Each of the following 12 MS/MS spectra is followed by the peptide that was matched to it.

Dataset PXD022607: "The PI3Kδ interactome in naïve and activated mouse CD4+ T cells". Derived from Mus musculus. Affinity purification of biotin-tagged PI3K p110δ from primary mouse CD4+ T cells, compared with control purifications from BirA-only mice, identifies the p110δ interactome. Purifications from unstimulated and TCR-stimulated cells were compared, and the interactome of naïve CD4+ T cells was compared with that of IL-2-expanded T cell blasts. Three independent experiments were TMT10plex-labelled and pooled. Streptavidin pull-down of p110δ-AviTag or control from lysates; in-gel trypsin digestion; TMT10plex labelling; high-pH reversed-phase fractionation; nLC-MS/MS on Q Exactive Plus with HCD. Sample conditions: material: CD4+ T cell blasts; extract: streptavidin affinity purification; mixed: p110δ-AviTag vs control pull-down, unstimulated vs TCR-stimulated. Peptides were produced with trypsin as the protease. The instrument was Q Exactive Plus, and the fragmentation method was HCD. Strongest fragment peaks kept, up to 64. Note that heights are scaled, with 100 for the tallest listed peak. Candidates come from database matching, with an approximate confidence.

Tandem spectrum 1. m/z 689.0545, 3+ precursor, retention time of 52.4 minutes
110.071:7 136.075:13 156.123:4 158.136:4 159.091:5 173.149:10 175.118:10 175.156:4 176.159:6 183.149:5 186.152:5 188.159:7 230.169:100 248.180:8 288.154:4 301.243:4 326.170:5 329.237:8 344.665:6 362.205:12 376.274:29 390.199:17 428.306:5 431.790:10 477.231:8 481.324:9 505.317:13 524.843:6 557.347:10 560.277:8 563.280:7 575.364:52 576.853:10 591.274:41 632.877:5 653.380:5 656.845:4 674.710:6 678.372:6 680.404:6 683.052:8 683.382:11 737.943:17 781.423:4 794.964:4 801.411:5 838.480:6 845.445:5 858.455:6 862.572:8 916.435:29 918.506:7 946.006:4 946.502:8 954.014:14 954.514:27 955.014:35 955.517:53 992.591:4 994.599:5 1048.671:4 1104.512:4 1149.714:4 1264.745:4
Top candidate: [TMT6plex]-C[Carbamidomethyl]SNPLDTSVK[TMT6plex]EK[TMT6plex]
Estimated probability: 99%
Error: -3.7 ppm | Bond coverage: 10 of 11 | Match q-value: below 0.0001 | Neutral mass: 2064.142 Da
Fragment ions: y1 376.274; y2 505.317; y3 862.572; y3++ 431.790; y4++ 481.324; y5 1048.671; y5++ 524.843; y6 1149.714; y6++ 575.364; y7 1264.745; y7++ 632.877; y9++ 737.943; y10++ 794.964; y11++ 838.480; b1 390.199; b2 477.231; b3 591.274; b5 801.411; b6 916.435; b8 1104.512; b11++ 845.445; a1 362.205; a3 563.280; p-H2O+++ 683.052; p-NH3+++ 683.382; internal TSV 288.154; internal PLD 326.170; intact tag 230.169

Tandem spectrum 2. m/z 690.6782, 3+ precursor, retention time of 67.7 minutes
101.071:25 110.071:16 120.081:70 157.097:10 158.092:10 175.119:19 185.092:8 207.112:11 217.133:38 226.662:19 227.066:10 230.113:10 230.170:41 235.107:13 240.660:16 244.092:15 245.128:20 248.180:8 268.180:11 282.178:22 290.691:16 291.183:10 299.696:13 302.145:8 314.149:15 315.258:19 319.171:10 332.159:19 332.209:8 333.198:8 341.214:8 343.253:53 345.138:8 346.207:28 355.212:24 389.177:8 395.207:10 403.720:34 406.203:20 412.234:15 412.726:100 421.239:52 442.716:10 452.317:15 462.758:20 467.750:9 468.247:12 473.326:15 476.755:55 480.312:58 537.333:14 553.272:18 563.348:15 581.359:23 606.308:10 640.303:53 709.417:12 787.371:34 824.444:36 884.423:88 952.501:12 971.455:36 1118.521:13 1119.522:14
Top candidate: [TMT6plex]-LHTQDQFSPFSFSSGR
Estimated probability: 99%
Error: -2.0 ppm | Bond coverage: 14 of 15 | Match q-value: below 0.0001 | Neutral mass: 2069.013 Da
Fragment ions: y1 175.119; y3 319.171; y4 406.203; y5 553.272; y6 640.303; y7 787.371; y8 884.423; y8++ 442.716; y9 971.455; y10 1118.521; b1 343.253; b2 480.312; b2++ 240.660; b3 581.359; b3++ 291.183; b4 709.417; b4++ 355.212; b5 824.444; b5++ 412.726; b6 952.501; b6++ 476.755; y1-NH3 158.092; y3-NH3 302.145; y4-NH3 389.177; b3-H2O 563.348; b3-H2O++ 282.178; b4-H2O++ 346.207; b5-H2O++ 403.720; b6-H2O++ 467.750; b6-NH3++ 468.247; a1 315.258; a2 452.317; internal SP-CO 157.097; internal SP 185.092; internal FS-CO 207.112; internal PF-CO 217.133; internal TQ 230.113; internal FS 235.107; internal QD 244.092; internal PF 245.128; internal FSP-H2O 314.149; internal FSP 332.159; internal TQD 345.138; imm. Q 101.071; imm. H 110.071; imm. F 120.081; intact tag 230.170; y10 M+1 1119.522

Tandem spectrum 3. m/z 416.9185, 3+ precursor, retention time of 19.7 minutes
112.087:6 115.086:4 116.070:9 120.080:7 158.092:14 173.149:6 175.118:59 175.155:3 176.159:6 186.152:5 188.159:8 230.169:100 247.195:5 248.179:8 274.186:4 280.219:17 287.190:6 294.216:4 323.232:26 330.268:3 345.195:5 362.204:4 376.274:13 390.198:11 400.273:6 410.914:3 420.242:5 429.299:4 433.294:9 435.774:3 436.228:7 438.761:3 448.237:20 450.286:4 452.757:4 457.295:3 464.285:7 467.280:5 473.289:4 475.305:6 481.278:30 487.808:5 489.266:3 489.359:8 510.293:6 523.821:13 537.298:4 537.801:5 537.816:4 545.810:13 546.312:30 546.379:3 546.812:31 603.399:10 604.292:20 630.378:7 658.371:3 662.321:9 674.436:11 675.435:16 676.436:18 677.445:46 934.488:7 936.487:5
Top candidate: [TMT6plex]-K[TMT6plex]PEGGFR
Estimated probability: 95%
Error: -4.4 ppm | Bond coverage: 5 of 6 | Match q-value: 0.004 | Neutral mass: 1247.734 Da
Fragment ions: y1 175.118; y4 436.228; y6 662.321; b1++ 294.216; b4++ 435.774; b5++ 464.285; b6++ 537.816; y1-NH3 158.092; p-H2O+++ 410.914; imm. R-NH3 112.087; imm. F 120.080; intact tag 230.169

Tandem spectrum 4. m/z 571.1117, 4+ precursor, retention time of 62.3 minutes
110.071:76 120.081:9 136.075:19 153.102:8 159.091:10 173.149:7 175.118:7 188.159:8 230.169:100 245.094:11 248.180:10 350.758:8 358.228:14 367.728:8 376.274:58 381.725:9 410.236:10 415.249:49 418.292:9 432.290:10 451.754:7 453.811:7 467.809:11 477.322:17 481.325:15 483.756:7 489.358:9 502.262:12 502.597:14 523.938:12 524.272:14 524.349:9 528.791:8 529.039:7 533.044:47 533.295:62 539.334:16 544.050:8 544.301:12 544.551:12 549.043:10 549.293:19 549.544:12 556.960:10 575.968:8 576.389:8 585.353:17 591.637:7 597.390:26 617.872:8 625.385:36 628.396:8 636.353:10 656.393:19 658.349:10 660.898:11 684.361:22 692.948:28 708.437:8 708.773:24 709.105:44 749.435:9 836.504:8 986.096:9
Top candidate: [TMT6plex]-LK[TMT6plex]YALTGDEVK[TMT6plex]K[TMT6plex]
Estimated probability: 90%
Error: -2.3 ppm | Bond coverage: 6 of 11 | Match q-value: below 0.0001 | Neutral mass: 2280.418 Da
Fragment ions: y1 376.274; y4++ 481.325; y7++ 617.872; b2++ 350.758; b3++ 432.290; b4++ 467.809; b5++ 524.349; b8++ 660.898; imm. Y 136.075; intact tag 230.169

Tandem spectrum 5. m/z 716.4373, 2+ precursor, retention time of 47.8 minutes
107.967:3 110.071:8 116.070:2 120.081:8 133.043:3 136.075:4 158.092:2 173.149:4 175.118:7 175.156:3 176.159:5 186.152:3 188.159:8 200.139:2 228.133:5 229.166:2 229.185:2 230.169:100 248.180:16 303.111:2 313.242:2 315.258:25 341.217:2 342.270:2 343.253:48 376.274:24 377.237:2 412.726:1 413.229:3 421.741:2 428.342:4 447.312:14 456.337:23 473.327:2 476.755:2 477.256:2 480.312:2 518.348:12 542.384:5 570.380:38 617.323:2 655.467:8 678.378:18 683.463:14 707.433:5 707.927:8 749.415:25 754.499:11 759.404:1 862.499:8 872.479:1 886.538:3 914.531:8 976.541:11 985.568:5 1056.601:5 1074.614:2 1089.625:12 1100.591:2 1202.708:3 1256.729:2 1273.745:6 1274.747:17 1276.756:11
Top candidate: [TMT6plex]-LLNIAC[Carbamidomethyl]AAK[TMT6plex]
Estimated probability: 99%
Error: -5.9 ppm | Bond coverage: 8 of 8 | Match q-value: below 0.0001 | Neutral mass: 1430.860 Da
Fragment ions: y1 376.274; y2 447.312; y3 518.348; y4 678.378; y5 749.415; y6 862.499; y7 976.541; y8 1089.625; b1 343.253; b2 456.337; b3 570.380; b4 683.463; b5 754.499; b6 914.531; b7 985.568; b8 1056.601; a1 315.258; a2 428.342; a3 542.384; a4 655.467; a6 886.538; p-H2O++ 707.433; p-NH3++ 707.927; internal LN-CO 200.139; internal LN 228.133; internal AC[Carbamidomethyl]A 303.111; internal LNI 341.217; imm. C(cam) 133.043; intact tag 230.169

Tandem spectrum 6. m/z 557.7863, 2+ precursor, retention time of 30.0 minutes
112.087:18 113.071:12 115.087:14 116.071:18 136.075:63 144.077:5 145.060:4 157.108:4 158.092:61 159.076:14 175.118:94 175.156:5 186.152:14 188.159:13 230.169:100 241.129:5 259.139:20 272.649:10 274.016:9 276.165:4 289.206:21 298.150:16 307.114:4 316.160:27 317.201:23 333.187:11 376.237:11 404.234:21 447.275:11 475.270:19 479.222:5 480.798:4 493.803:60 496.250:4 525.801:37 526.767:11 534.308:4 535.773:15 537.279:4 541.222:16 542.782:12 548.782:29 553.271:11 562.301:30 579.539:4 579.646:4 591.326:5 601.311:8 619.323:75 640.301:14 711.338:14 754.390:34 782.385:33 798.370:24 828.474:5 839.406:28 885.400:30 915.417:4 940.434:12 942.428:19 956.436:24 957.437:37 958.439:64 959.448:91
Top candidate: [TMT6plex]-SSASGYGTR
Estimated probability: 99%
Error: -3.3 ppm | Bond coverage: 8 of 8 | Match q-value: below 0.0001 | Neutral mass: 1113.558 Da
Fragment ions: y1 175.118; y2 276.165; y3 333.187; y4 496.250; y5 553.271; y6 640.301; y7 711.338; y8 798.370; b1 317.201; b2 404.234; b3 475.270; b4 562.301; b5 619.323; b6 782.385; b7 839.406; y1-H2O 157.108; y1-NH3 158.092; y2-NH3 259.139; y3-NH3 316.160; y4-NH3 479.222; b5-H2O 601.311; a1 289.206; a2 376.237; a3 447.275; a4 534.308; a5 591.326; a6 754.390; p-H2O++ 548.782; internal SG 145.060; internal SA 159.076; imm. R-NH3 112.087; imm. Y 136.075; intact tag 230.169

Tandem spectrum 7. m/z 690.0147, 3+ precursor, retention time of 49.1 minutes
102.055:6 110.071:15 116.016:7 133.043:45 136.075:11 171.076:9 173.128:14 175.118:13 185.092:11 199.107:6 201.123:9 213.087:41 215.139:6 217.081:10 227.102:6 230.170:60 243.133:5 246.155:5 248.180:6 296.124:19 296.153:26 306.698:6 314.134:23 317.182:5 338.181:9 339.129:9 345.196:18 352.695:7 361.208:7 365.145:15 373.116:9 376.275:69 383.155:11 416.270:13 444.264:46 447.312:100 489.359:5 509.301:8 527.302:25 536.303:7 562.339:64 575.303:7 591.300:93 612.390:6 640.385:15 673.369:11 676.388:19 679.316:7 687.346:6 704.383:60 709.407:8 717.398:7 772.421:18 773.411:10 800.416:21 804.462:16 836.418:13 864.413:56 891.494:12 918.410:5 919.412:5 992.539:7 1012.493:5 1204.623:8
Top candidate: [TMT6plex]-DVM[Oxidation]IC[Carbamidomethyl]PDTSLEDAK[TMT6plex]
Estimated probability: 99%
Error: -2.3 ppm | Bond coverage: 11 of 13 | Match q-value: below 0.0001 | Neutral mass: 2067.022 Da
Fragment ions: y1 376.275; y2 447.312; y3 562.339; y5 804.462; y6 891.494; y7 992.539; y9 1204.623; b1 345.196; b2 444.264; b3 591.300; b4 704.383; b5 864.413; y4-H2O 673.369; b3-CH4SO 527.302; b4-CH4SO 640.385; b5-CH4SO 800.416; b7-CH4SO 1012.493; a2 416.270; a4 676.388; a5 836.418; internal SL-CO 173.128; internal PD-CO 185.092; internal SL 201.123; internal PD 213.087; internal LE-CO 215.139; internal DT 217.081; internal LE 243.133; internal PDT-H2O 296.124; internal PDT 314.134; internal C[Carbamidomethyl]PD 373.116; imm. E 102.055; imm. C(cam) 133.043; intact tag 230.170

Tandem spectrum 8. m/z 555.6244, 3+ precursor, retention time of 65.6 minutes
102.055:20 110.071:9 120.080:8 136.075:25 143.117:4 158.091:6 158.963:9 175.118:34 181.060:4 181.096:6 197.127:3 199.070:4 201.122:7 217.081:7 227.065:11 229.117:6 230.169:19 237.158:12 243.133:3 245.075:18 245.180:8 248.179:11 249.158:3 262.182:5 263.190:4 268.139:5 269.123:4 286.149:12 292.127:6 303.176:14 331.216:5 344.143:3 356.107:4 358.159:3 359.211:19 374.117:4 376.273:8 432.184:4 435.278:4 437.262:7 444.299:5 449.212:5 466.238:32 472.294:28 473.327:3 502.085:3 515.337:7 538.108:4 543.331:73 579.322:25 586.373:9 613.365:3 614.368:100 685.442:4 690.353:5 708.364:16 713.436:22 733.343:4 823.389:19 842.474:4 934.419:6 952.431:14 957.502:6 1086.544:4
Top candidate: [TMT6plex]-ELAAVEDELYQR
Estimated probability: 99%
Error: -6.4 ppm | Bond coverage: 11 of 11 | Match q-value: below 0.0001 | Neutral mass: 1663.851 Da
Fragment ions: y1 175.118; y2 303.176; y3 466.238; y4 579.322; y5 708.364; y6 823.389; y7 952.431; b1 359.211; b2 472.294; b3 543.331; b4 614.368; b5 713.436; b6 842.474; b7 957.502; b8 1086.544; y1-NH3 158.091; y2-NH3 286.149; y3-NH3 449.212; y5-H2O 690.353; y7-H2O 934.419; a1 331.216; a2 444.299; a3 515.337; a4 586.373; a5 685.442; internal VE-CO 201.122; internal ED-CO 217.081; internal ED-H2O 227.065; internal VE 229.117; internal EL 243.133; internal ED 245.075; internal YQ 292.127; internal VED 344.143; internal EDE-H2O 356.107; internal DEL 358.159; internal EDE 374.117; imm. E 102.055; imm. Y 136.075; intact tag 230.169

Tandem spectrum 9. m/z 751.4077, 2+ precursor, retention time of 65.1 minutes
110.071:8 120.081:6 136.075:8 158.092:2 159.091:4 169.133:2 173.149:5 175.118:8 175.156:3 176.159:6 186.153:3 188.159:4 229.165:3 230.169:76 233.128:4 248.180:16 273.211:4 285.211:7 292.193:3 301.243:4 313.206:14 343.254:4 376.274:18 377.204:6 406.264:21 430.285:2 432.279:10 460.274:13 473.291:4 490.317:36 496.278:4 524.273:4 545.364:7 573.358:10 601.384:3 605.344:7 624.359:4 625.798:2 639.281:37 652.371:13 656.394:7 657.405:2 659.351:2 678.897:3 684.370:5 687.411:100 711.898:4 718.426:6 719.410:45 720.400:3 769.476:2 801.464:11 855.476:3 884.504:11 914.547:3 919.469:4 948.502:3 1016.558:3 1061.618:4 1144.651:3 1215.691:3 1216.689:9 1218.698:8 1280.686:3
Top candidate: [TMT6plex]-M[Oxidation]FLM[Oxidation]LDNK[TMT6plex]
Estimated probability: 90%
Error: -5.2 ppm | Bond coverage: 6 of 7 | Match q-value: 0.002 | Neutral mass: 1500.801 Da
Fragment ions: y1 376.274; y2 490.317; y3 605.344; y4 718.426; b1 377.204; b2 524.273; y2-NH3 473.291; y5-CH4SO 801.464; y6-CH4SO 914.547; y7-CH4SO 1061.618; b2-CH4SO 460.274; b3-CH4SO 573.358; b6-CH4SO 948.502; a2 496.278; p-CH4SO++ 719.410; imm. F 120.081; intact tag 230.169

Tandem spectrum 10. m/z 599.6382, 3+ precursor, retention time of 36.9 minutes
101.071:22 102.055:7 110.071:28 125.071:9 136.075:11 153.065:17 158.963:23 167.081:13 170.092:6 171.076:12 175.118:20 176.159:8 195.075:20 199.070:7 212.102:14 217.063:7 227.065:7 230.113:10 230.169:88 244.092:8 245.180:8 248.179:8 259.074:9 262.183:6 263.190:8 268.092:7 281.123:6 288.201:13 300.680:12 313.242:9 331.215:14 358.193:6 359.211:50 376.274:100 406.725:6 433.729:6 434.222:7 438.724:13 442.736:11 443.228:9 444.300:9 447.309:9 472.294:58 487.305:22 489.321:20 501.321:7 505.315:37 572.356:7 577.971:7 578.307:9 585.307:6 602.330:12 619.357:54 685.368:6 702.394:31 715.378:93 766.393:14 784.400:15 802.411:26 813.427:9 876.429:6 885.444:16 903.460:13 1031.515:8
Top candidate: [TMT6plex]-ELQDSTQM[Oxidation]NEK[TMT6plex]
Estimated probability: 99%
Error: -5.6 ppm | Bond coverage: 9 of 10 | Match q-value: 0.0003 | Neutral mass: 1795.893 Da
Fragment ions: y1 376.274; y2 505.315; y3 619.357; y4 766.393; b1 359.211; b2 472.294; b4 715.378; b5 802.411; b6 903.460; b7 1031.515; y2-H2O 487.305; y3-NH3 602.330; y4-CH4SO 702.394; y5-H2O++ 438.724; b5-H2O 784.400; b6-H2O 885.444; a1 331.215; a2 444.300; a3 572.356; p-CH4SO+++ 578.307; internal TQ-H2O 212.102; internal TQ 230.113; internal QD 244.092; imm. Q 101.071; imm. E 102.055; intact tag 230.169

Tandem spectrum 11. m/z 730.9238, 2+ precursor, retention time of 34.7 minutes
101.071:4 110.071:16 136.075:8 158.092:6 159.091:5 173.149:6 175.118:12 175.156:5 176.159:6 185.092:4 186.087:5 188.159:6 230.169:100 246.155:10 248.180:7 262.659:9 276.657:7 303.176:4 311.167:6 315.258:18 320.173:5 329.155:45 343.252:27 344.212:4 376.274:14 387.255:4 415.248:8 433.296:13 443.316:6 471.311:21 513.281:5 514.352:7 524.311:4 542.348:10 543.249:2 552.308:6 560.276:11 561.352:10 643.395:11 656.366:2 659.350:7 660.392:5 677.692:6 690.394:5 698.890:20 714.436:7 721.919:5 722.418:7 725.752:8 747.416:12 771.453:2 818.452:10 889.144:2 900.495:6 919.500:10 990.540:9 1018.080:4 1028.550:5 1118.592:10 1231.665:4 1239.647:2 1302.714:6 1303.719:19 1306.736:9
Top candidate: [TMT6plex]-LQATAGEQGK[TMT6plex]
Estimated probability: 99%
Error: -4.8 ppm | Bond coverage: 9 of 9 | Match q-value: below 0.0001 | Neutral mass: 1459.833 Da
Fragment ions: y1 376.274; y2 433.296; y3 561.352; y4 690.394; y5 747.416; y6 818.452; y7 919.500; y8 990.540; y9 1118.592; b1 343.252; b2 471.311; b3 542.348; b4 643.395; b5 714.436; b6 771.453; b7 900.495; b8 1028.550; a1 315.258; a2 443.316; a3 514.352; p-H2O++ 721.919; imm. Q 101.071; intact tag 230.169; p-H2O++ M+1 722.418

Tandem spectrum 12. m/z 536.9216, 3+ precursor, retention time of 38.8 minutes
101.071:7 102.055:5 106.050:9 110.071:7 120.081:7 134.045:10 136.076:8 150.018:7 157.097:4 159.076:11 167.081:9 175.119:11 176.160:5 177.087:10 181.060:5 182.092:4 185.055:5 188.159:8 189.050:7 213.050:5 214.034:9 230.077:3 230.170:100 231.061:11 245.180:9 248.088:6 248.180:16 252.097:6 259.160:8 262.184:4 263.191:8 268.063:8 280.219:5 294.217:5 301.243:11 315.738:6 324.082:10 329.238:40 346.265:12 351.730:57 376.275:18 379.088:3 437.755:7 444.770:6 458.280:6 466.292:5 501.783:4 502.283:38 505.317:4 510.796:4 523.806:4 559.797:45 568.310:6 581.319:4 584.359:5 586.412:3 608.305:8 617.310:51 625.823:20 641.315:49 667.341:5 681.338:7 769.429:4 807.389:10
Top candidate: [TMT6plex]-K[TMT6plex]DWDDDQND
Estimated probability: 99%
Error: -2.5 ppm | Bond coverage: 8 of 8 | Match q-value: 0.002 | Neutral mass: 1607.743 Da
Fragment ions: y1 134.045; y2 248.088; b1++ 294.217; b2++ 351.730; b3++ 444.770; b4++ 502.283; b5++ 559.797; b6++ 617.310; b7++ 681.338; y2-H2O 230.077; y2-NH3 231.061; b6-H2O++ 608.305; imm. Q 101.071; intact tag 230.170